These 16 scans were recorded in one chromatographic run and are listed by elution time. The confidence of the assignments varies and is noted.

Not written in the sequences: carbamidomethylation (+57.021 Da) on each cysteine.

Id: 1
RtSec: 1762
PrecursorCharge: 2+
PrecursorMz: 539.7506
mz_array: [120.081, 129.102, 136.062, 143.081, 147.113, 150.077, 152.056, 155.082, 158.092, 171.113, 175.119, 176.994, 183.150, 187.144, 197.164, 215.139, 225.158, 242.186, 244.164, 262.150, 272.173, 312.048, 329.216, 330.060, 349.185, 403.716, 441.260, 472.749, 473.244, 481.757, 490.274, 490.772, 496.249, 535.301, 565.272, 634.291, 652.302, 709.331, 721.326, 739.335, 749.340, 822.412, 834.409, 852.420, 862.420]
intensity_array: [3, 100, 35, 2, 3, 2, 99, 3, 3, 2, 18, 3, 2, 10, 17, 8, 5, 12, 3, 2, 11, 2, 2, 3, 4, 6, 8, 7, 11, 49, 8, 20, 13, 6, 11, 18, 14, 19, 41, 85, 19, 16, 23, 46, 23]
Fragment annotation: {"y1 +R": 175.119, "y2 +S": 262.150, "y3 +S": 349.185, "y4 +F": 496.249, "b2 +KL": 242.186, "b3 +S": 329.216, "y1-NH3": 158.092, "y5-H3PO4": 565.272, "y6-H3PO4": 652.302, "y7-H3PO4": 739.335, "y8-H3PO4": 852.420, "b2-NH3": 225.158, "immonium F": 120.081}
Rank 1: KLSSS[+79.9663]FSSR (confidence 85%) / KLSS[+79.9663]SFSSR (confidence 15%)
Positional isomers that this scan does not fully resolve.
Mass error: +1.0 ppm
Protein match: Bromodomain adjacent to zinc finger domain protein 1A (BAZ1A, Q9NRL2)

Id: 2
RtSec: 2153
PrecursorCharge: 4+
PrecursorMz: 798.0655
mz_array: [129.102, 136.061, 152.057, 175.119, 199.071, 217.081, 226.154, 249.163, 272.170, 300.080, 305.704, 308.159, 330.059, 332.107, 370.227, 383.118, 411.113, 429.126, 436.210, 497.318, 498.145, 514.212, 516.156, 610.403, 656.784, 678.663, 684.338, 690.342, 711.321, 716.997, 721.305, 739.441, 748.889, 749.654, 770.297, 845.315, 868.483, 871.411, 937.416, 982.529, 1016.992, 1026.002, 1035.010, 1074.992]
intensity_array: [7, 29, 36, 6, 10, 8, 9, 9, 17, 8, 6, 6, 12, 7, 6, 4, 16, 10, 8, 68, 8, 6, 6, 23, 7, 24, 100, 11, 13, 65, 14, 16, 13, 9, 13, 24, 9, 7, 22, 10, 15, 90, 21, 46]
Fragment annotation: {"y1 +R": 175.119, "y2 +P": 272.170, "y4 +PK": 497.318, "y4^2": 249.163, "y5 +L": 610.403, "y5^2": 305.704, "y6 +E": 739.441, "y6^2": 370.227, "y7 +E": 868.483, "y8 +N": 982.529, "y18^3": 749.654, "y18-H3PO4^2": 1074.992, "b5-H3PO4": 514.212, "b8-H3PO4": 845.315, "DSE internal": 332.107}
Rank 1: IS[+79.9663]DSESEDPPRHQAS[+79.9663]DS[+79.9663]ENEELPKPR (confidence 35%) / ISDS[+79.9663]ESEDPPRHQAS[+79.9663]DS[+79.9663]ENEELPKPR (confidence 30%) / ISDSES[+79.9663]EDPPRHQAS[+79.9663]DS[+79.9663]ENEELPKPR (confidence 15%)
Positional isomers that this scan does not fully resolve.
Protein match: Protein IWS1 homolog (IWS1, Q96ST2)

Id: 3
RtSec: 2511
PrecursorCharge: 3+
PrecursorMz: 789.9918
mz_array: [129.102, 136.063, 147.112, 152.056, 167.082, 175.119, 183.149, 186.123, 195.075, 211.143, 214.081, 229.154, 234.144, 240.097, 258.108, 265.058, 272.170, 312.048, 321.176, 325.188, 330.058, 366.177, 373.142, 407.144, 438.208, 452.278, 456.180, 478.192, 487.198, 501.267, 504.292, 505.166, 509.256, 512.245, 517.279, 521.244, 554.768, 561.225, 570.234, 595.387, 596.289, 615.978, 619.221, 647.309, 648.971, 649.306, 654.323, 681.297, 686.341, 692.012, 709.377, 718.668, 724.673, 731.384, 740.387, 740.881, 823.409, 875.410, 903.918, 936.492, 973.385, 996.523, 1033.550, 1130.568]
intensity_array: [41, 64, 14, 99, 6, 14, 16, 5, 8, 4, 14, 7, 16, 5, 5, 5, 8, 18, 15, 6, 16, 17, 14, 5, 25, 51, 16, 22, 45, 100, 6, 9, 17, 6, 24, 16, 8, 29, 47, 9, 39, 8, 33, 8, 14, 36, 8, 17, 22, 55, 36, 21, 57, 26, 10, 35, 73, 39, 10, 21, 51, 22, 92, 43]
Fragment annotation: {"y1 +K": 147.112, "y2 +S": 234.144, "y3 +S": 321.176, "y5 +ST": 509.256, "y6 +S": 596.289, "y7 +L": 709.377, "y8 +N": 823.409, "y9 +L": 936.492, "y10 +P": 1033.550, "y10^2": 517.279, "y12^2 +PS[+79.9663]": 649.306, "b3 +LDH": 366.177, "y1-H2O": 129.102, "b8-H3PO4": 973.385, "b8-H3PO4^2": 487.198, "b10-H3PO4^2": 619.221, "PLN internal": 325.188}
Rank 1: LDHS[+79.9663]RSNT[+79.9663]PS[+79.9663]PLNLSSTSSK (confidence 40%) / LDHSRS[+79.9663]NT[+79.9663]PS[+79.9663]PLNLSSTSSK (confidence 35%) / LDHS[+79.9663]RS[+79.9663]NTPS[+79.9663]PLNLSSTSSK (confidence 25%)
Positional isomers that this scan does not fully resolve.
Protein match: Zinc finger E-box-binding homeobox 2 (ZEB2, O60315)

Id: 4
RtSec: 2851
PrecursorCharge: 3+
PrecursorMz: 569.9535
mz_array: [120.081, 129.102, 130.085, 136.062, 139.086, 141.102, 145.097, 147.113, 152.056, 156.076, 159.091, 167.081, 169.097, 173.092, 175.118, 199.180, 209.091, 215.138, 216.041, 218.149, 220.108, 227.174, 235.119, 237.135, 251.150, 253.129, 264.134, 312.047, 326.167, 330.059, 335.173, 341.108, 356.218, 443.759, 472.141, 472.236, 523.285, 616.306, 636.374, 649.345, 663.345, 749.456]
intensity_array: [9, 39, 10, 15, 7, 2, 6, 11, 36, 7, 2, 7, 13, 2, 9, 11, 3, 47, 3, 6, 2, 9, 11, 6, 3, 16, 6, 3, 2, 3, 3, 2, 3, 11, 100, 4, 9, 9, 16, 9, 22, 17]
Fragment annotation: {"y1 +K": 147.113, "y2 +A": 218.149, "y5 +TGF": 523.285, "y6 +L": 636.374, "y7 +I": 749.456, "y8^2 +H": 443.759, "y1-H2O": 129.102, "y1-NH3": 130.085, "y13-H3PO4^2": 649.345, "immonium F": 120.081}
Rank 1: KSPS[+79.9663]AGDVHILTGFAK (confidence 55%) / KS[+79.9663]PSAGDVHILTGFAK (confidence 35%)
Positional isomers that this scan does not fully resolve.
Protein match: Phosphatidylinositide phosphatase SAC2 (INPP5F, Q9Y2H2)

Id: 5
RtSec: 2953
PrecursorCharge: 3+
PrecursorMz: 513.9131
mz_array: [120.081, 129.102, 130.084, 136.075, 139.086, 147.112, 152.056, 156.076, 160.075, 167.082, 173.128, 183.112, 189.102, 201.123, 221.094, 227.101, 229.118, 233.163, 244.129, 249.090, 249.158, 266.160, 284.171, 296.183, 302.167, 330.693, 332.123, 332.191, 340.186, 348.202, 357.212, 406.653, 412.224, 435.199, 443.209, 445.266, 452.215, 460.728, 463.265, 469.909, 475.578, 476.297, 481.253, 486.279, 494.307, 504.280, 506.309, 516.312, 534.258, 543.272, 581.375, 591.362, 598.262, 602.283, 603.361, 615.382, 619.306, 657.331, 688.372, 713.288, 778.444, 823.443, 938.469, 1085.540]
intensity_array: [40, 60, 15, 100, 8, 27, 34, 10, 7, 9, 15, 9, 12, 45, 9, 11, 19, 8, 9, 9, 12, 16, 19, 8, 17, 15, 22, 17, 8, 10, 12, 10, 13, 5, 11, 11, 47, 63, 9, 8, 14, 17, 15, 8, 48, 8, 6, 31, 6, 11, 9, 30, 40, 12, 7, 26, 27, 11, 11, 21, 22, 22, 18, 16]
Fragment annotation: {"y1 +K": 147.112, "y2 +H": 284.171, "y4 +PL": 494.307, "y5 +P": 591.362, "y5^2": 296.183, "b2 +KD": 244.129, "b3 +L": 357.212, "b4 +F": 504.280, "b5 +D": 619.306, "y1-H2O": 129.102, "y1-NH3": 130.084, "y2-H2O": 266.160, "y4-H2O": 476.297, "y6-H3PO4^2": 330.693, "y7-H3PO4": 823.443, "y7-H3PO4^2": 412.224, "y8-H3PO4": 938.469, "y9-H3PO4": 1085.540, "y9-H3PO4^2": 543.272, "y11-H3PO4^2": 657.331, "b2-NH3": 227.101, "b3-NH3": 340.186, "b5-NH3": 602.283, "parent-H3PO4^3": 481.253, "DL-CO internal": 201.123, "DL internal": 229.118, "PLH internal": 348.202, "immonium F": 120.081, "immonium Y": 136.075}
Rank 1: KDLFDYS[+79.9663]PPLHK (confidence 99%)
Mass error: +0.3 ppm
Protein match: Bcl-2-associated transcription factor 1 (BCLAF1, Q9NYF8)

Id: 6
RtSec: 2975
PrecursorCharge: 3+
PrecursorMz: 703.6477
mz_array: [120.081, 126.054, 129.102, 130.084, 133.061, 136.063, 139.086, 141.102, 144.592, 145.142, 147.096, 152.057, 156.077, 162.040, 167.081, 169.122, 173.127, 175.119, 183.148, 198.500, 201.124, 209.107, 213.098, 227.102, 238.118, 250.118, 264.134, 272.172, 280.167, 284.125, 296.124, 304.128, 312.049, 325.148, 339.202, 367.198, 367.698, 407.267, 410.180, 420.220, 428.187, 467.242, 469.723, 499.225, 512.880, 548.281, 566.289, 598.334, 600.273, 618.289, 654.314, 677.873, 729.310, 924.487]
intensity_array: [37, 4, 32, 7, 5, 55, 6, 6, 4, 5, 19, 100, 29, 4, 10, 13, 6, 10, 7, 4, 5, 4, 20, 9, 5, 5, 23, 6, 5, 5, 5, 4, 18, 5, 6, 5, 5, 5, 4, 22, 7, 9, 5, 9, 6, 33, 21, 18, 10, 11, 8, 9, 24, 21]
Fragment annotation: {"y1 +H": 156.077, "y2 +G": 213.098, "y4 +SQ": 428.187, "y5 +A": 499.225, "y5^2": 250.118, "y6 +T": 600.273, "y7 +E": 729.310, "y4-H2O": 410.180, "y9-H2O^2": 469.723, "b4-H3PO4": 367.198, "b6-H3PO4": 566.289, "PASSFQ internal": 618.289, "immonium F": 120.081}
Rank 1: SS[+79.9663]PIAQPASSFQVETASQGH (confidence 55%) / S[+79.9663]SPIAQPASSFQVETASQGH (confidence 25%)
Positional isomers that this scan does not fully resolve.

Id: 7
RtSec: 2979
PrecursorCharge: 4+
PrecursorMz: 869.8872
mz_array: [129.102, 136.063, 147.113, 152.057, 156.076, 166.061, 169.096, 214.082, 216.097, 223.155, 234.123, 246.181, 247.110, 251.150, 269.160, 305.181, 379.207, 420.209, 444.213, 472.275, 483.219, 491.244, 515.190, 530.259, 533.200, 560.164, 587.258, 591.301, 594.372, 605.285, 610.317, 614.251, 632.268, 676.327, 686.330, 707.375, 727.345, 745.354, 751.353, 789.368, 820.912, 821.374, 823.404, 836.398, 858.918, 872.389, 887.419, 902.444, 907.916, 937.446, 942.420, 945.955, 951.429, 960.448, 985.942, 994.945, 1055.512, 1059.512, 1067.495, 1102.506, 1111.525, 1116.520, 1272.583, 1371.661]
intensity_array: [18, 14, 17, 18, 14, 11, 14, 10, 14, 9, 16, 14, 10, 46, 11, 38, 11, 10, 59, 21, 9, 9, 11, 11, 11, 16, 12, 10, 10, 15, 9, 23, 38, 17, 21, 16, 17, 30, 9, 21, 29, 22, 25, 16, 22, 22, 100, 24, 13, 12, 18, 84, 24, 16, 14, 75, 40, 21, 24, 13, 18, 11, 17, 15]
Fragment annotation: {"y1 +K": 147.113, "y3 +GT": 305.181, "y4 +D": 420.209, "y5 +A": 491.244, "y6 +N": 605.285, "y7 +A": 676.327, "y9 +PN": 887.419, "y9^2": 444.213, "y11 +PA": 1055.512, "b6": 533.200, "b7 +V": 632.268, "b8 +I": 745.354, "b10 +TN": 960.448, "b11 +V": 1059.512, "y1-H2O": 129.102, "y18-H3PO4^2": 872.389, "y19-H3PO4^2": 907.916, "y20-H3PO4^2": 951.429, "y21-H3PO4^2": 994.945, "b6-H2O": 515.190, "b7-H2O": 614.251, "b8-H2O": 727.345, "b10-H2O": 942.420, "b14-H2O": 1272.583, "b15-H2O": 1371.661, "PA internal": 169.096, "TN internal": 216.097}
Rank 1: MGGTDAVITNVSGSVSSAGRPAS[+79.9663]AS[+79.9663]PAPNANADGTK via the M+1 peak (confidence 95%)
Protein match: BCL-6 corepressor (BCOR, Q6W2J9)

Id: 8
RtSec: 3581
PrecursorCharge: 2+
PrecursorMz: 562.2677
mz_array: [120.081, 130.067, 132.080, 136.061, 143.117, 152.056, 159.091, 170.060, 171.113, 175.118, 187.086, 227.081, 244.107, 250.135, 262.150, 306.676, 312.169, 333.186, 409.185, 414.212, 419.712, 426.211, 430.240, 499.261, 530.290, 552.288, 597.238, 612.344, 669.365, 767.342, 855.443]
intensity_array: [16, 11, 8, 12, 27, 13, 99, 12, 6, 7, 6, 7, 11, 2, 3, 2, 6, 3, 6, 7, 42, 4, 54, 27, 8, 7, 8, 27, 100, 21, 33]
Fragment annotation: {"y1 +R": 175.118, "y2 +S": 262.150, "y3 +A": 333.186, "y4 +P": 430.240, "y5 +S[+79.9663]": 597.238, "y7 +GL": 767.342, "b2 +GL": 171.113, "b4 +WG": 414.212, "y5-H3PO4": 499.261, "y5-H3PO4^2": 250.135, "y6-H3PO4": 612.344, "y6-H3PO4^2": 306.676, "y7-H3PO4": 669.365, "y8-H3PO4": 855.443, "a2": 143.117, "WG internal": 244.107, "immonium W": 159.091}
Rank 1: GLWGLS[+79.9663]PASR (confidence 99%)
Mass error: -1.3 ppm
Protein match: Isoform 6 of Splicing factor 1 (SF1, Q15637-6)

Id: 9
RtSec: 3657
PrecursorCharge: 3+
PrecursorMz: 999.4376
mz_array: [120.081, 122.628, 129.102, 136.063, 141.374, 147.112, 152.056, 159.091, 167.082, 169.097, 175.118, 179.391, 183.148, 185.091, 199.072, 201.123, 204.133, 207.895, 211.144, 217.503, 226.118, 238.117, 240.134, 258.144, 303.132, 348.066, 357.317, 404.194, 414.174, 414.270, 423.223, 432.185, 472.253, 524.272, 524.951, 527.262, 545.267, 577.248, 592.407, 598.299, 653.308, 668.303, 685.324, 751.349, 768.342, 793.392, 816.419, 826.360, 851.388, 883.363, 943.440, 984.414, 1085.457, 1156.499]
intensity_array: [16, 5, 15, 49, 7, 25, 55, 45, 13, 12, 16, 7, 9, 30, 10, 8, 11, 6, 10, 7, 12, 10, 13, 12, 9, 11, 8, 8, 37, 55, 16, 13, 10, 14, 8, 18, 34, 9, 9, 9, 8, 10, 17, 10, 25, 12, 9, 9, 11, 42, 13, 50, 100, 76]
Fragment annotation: {"y1 +K": 147.112, "y3 +FE": 423.223, "y4 +T": 524.272, "y5 +E": 653.308, "y6 +D": 768.342, "y7 +D": 883.363, "y8 +T": 984.414, "y9 +T": 1085.457, "y10 +A": 1156.499, "b4": 432.185, "b5 +I": 545.267, "y1-H2O": 129.102, "y2-H2O": 258.144, "y15-H3PO4^2": 826.360, "b4-H2O": 414.174, "b5-H2O": 527.262, "b6-H2O": 598.299, "b7-H2O": 685.324, "a4": 404.194, "SL internal": 201.123, "TWIA internal": 472.253, "immonium F": 120.081, "immonium W": 159.091}
Rank 1: SGTWIASNSELTPS[+79.9663]ESLATTDDETFEK (confidence 30%) / SGTWIASNSELT[+79.9663]PSESLATTDDETFEK (confidence 25%) / SGTWIASNSELTPSES[+79.9663]LATTDDETFEK (confidence 20%) / SGTWIASNS[+79.9663]ELTPSESLATTDDETFEK (confidence 5%)
Positional isomers that this scan does not fully resolve.
Protein match: Pericentriolar material 1 protein (PCM1, Q15154)

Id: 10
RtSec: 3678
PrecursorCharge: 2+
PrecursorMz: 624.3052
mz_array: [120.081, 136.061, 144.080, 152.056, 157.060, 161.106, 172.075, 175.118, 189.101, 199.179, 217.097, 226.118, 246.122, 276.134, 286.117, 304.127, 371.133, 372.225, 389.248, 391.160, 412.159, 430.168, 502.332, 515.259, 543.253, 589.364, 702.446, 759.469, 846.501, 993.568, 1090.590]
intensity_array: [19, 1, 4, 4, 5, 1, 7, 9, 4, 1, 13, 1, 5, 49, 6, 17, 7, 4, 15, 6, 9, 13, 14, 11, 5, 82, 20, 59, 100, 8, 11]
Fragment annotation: {"y1 +R": 175.118, "y3 +LT": 389.248, "y4 +I": 502.332, "y5 +S": 589.364, "y6 +I": 702.446, "y7 +G": 759.469, "y8 +S": 846.501, "y9 +F": 993.568, "y3-NH3": 372.225, "b2-H3PO4": 157.060, "b3-H3PO4": 304.127, "b4-H3PO4": 391.160, "immonium F": 120.081}
Rank 1: SS[+79.9663]FSGISILTR (confidence 65%) / S[+79.9663]SFSGISILTR (confidence 35%)
Positional isomers that this scan does not fully resolve.
Protein match: R3H domain-containing protein 2 (R3HDM2, Q9Y2K5)

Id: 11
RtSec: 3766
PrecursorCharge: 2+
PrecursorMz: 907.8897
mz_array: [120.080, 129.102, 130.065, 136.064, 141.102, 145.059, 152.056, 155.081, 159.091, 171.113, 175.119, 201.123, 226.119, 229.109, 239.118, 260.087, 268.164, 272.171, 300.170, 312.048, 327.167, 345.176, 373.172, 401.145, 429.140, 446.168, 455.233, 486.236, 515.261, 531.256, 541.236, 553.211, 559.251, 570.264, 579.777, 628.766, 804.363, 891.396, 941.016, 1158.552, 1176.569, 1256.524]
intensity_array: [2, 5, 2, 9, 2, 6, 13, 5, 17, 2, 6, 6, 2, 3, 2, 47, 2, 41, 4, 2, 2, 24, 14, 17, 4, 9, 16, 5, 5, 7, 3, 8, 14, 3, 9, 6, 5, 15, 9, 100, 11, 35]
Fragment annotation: {"y1 +R": 175.119, "y2 +P": 272.171, "y4 +NS[+79.9663]": 553.211, "y11": 1256.524, "y11^2": 628.766, "b2 +SG": 145.059, "b3 +D": 260.087, "b4 +I": 373.172, "b5 +W": 559.251, "y4-H3PO4": 455.233, "y5-H3PO4": 570.264, "y7-H3PO4": 804.363, "y8-H3PO4": 891.396, "y10-H3PO4^2": 531.256, "y11-H3PO4": 1158.552, "y11-H3PO4^2": 579.777, "b5-H2O": 541.236, "a4": 345.176, "PG internal": 155.081, "GL internal": 171.113, "LS internal": 201.123, "PGL internal": 268.164, "IW internal": 300.170, "immonium W": 159.091}
Rank 1: SGDIWPGLSAYDNS[+79.9663]PR (confidence 99%)
Mass error: -1.3 ppm
Protein match: Bcl-2-associated transcription factor 1 (BCLAF1, Q9NYF8)

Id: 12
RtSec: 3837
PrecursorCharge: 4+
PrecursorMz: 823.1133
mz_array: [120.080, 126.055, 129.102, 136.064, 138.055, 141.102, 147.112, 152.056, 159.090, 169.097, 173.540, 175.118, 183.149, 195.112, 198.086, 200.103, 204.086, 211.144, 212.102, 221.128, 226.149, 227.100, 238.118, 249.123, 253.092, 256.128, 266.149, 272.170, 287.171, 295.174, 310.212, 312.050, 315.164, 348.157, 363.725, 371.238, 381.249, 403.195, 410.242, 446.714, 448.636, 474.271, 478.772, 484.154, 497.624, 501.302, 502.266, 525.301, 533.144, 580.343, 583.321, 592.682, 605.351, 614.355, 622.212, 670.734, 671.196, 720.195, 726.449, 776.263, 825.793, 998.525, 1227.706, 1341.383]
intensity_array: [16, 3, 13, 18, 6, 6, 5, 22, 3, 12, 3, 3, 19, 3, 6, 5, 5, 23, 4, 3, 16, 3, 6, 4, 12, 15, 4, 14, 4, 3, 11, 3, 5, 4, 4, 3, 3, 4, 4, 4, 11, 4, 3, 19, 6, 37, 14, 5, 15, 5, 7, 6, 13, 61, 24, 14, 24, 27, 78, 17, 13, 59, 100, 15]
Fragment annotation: {"y1 +K": 147.112, "y5": 501.302, "y7 +PK": 726.449, "y7^2": 363.725, "y12": 1227.706, "y12^2": 614.355, "b2 +HD": 253.092, "y1-H2O": 129.102, "y12-H2O^2": 605.351, "b9-H3PO4^2": 497.624, "b10-H3PO4^2": 533.144, "b12-H3PO4": 1341.383, "b12-H3PO4^2": 671.196, "b14-H3PO4^2": 776.263, "b15-H3PO4^2": 825.793, "PA-CO internal": 141.102, "PA internal": 169.097, "PL-CO internal": 183.149, "PL internal": 211.144, "EP internal": 227.100, "PAS-H2O internal": 238.118, "PAS internal": 256.128, "PLV internal": 310.212, "VASG internal": 315.164, "AFE internal": 348.157, "PLVA internal": 381.249, "PASF internal": 403.195, "PASFV internal": 502.266, "PLVASG internal": 525.301, "PKPGSL internal": 580.343, "immonium F": 120.080}
Rank 1: HDS[+79.9663]SGS[+79.9663]GHS[+79.9663]AFEPLVASGVPASFVPKPGSLK (confidence 25%) / HDS[+79.9663]S[+79.9663]GSGHS[+79.9663]AFEPLVASGVPASFVPKPGSLK (confidence 25%) / HDS[+79.9663]S[+79.9663]GS[+79.9663]GHSAFEPLVASGVPASFVPKPGSLK (confidence 20%) / HDSS[+79.9663]GS[+79.9663]GHS[+79.9663]AFEPLVASGVPASFVPKPGSLK (confidence 15%)
Positional isomers that this scan does not fully resolve.
Protein match: Nuclear envelope pore membrane protein POM 121C (POM121C, A8CG34)

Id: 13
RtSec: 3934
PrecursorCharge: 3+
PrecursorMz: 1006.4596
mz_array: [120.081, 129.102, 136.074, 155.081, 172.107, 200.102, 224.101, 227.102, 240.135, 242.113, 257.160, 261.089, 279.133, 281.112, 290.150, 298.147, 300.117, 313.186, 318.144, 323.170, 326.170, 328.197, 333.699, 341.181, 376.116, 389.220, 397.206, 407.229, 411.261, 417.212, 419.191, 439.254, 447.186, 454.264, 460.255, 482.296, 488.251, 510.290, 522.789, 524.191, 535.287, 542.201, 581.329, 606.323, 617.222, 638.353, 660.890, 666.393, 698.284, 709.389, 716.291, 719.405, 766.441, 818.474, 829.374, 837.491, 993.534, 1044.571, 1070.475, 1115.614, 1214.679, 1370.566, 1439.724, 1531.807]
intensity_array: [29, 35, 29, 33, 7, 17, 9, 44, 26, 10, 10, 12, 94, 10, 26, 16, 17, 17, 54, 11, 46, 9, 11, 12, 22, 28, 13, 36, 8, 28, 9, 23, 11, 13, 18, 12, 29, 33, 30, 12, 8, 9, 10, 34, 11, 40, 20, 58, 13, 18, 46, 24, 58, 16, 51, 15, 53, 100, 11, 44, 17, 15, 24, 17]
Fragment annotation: {"y2 +PY": 279.133, "y3 +K": 407.229, "y4 +Q": 535.287, "y5 +A": 606.323, "y6 +L": 719.405, "y7 +V": 818.474, "y9 +PE": 1044.571, "y9^2": 522.789, "y10 +A": 1115.614, "y11 +V": 1214.679, "y14 +PGY": 1531.807, "b2 +ME": 261.089, "b3 +D": 376.116, "b6 +PGS": 617.222, "b7 +V": 716.291, "b8 +L": 829.374, "y3-H2O": 389.220, "b7-H2O": 698.284, "b11-H2O": 1070.475, "PGS-H2O internal": 224.101, "PGS internal": 242.113, "LAQ internal": 313.186, "PGY internal": 318.144, "PEV internal": 326.170, "AQK internal": 328.197, "PGSV internal": 341.181, "VAPE internal": 397.206, "PGYV internal": 417.212, "PEVL internal": 439.254, "PGSVL internal": 454.264, "PGYVA internal": 488.251, "PEVLA internal": 510.290, "PEVLAQ internal": 638.353, "immonium Y": 136.074}
Rank 1: MEDPGSVLSTACGT[+79.9663]PGYVAPEVLAQKPY (confidence 75%) / MEDPGSVLS[+79.9663]TACGTPGYVAPEVLAQKPY (confidence 10%) / MEDPGSVLST[+79.9663]ACGTPGYVAPEVLAQKPY (confidence 10%)
Positional isomers that this scan does not fully resolve.
Protein match: Calcium/calmodulin-dependent protein kinase type 1 (CAMK1, Q14012)

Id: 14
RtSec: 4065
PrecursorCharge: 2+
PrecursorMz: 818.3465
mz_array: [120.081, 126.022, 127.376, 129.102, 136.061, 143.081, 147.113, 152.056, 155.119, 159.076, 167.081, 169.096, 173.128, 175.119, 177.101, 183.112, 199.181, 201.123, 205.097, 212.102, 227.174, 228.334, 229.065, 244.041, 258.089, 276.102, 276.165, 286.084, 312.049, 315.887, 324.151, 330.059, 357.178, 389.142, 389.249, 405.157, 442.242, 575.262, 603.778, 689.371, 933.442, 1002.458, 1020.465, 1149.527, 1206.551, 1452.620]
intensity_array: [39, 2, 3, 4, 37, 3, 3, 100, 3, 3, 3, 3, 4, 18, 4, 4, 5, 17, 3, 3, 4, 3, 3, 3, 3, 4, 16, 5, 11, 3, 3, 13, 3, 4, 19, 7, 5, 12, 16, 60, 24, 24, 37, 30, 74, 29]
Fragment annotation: {"y1 +R": 175.119, "y2 +T": 276.165, "y3 +L": 389.249, "y6 +GGW": 689.371, "y8 +DE": 933.442, "b2 +LS": 201.123, "y9-H3PO4": 1002.458, "y10-H3PO4": 1149.527, "y10-H3PO4^2": 575.262, "y11-H3PO4": 1206.551, "y11-H3PO4^2": 603.778, "b2-H2O": 183.112, "a2": 173.128, "GF-CO internal": 177.101, "GF internal": 205.097, "SMG-H2O internal": 258.089, "SMG internal": 276.102, "immonium F": 120.081}
Rank 1: LSMGFS[+79.9663]DEGGWLTR (confidence 99%)
Mass error: -1.0 ppm
Protein match: Sequestosome-1 (SQSTM1, Q13501)

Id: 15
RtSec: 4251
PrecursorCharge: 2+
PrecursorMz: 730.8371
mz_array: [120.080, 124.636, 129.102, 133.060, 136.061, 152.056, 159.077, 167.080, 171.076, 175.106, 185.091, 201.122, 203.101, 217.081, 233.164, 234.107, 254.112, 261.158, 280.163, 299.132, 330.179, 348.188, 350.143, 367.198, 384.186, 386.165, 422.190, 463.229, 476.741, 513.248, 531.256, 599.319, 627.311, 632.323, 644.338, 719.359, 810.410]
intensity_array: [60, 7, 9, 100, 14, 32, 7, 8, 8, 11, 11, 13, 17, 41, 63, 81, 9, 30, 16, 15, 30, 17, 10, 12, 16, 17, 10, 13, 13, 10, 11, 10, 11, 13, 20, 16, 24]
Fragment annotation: {"y1 +N": 133.060, "y2 +T": 234.107, "y4 +ST": 422.190, "y7 +PSL": 719.359, "b2 +LF": 261.158, "b3 +S": 348.188, "y2-NH3": 217.081, "b3-H2O": 330.179, "b6-H3PO4": 644.338, "a2": 233.164, "PS-H2O internal": 167.080, "TT-CO internal": 175.106, "PS internal": 185.091, "SL internal": 201.122, "TT internal": 203.101, "NPS internal": 299.132, "immonium F": 120.080}
Rank 1: LFSLS[+79.9663]NPSLSTTN (confidence 65%) / LFS[+79.9663]LSNPSLSTTN (confidence 20%) / LFSLSNPS[+79.9663]LSTTN (confidence 10%)
Positional isomers that this scan does not fully resolve.
Protein match: CREB-regulated transcription coactivator 3 (CRTC3, Q6UUV7)

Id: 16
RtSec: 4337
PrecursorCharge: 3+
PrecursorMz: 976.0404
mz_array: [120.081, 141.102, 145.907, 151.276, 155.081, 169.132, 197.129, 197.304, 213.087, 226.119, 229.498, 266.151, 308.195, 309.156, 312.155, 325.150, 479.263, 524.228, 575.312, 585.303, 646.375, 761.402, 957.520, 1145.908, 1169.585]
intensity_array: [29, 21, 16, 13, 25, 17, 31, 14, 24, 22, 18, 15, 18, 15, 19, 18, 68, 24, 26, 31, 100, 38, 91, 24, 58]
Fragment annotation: {"y6": 646.375, "y7 +D": 761.402, "y9 +PV": 957.520, "y9^2": 479.263, "y11^2 +PD": 585.303, "PV-CO internal": 169.132, "PV internal": 197.129, "PD internal": 213.087, "DPV internal": 312.155, "PDPVD internal": 524.228, "immonium F": 120.081}
Rank 1: QFDEES[+79.9663]LES[+79.9663]FS[+79.9663]SMPDPVDPTTVTK (confidence 20%) / QFDEES[+79.9663]LES[+79.9663]FSS[+79.9663]MPDPVDPTTVTK (confidence 15%) / QFDEES[+79.9663]LESFS[+79.9663]S[+79.9663]MPDPVDPTTVTK (confidence 15%) / QFDEESLES[+79.9663]FS[+79.9663]S[+79.9663]MPDPVDPTTVTK (confidence 10%)
Positional isomers that this scan does not fully resolve.

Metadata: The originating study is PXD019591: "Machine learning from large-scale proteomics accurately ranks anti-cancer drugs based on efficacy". Sample from Homo sapiens. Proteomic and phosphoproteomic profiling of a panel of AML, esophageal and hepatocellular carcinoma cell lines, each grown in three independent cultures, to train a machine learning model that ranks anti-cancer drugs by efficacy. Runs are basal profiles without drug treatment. Conditions of this sample: material: cancer cell line. Peptides were produced with trypsin as the protease. Instrument: Q Exactive Plus.